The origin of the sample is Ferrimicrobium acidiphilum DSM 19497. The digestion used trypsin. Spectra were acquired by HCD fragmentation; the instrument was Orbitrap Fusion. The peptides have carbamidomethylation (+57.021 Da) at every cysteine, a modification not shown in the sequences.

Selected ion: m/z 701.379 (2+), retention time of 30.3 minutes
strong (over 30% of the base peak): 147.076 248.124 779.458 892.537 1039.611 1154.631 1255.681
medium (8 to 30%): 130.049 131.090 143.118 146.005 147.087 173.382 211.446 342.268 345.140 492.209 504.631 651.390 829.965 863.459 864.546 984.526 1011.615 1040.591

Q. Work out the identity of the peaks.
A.
  147.08 y1 +Q
  248.12 y2 +T
  651.39 b7
  779.46 b8 +Q
  892.54 b9 +L
  1039.61 b10 +F
  1154.63 b11 +D
  1255.68 b12 +T
  130.05 y1-NH3
  345.14 y3-H2O
  492.21 y4-H2O
  143.12 a2
  864.55 a9
  1011.62 a10

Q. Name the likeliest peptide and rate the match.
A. AVGARPVQLFDTQ
Conf.: 0.99
Other possibilities: n/a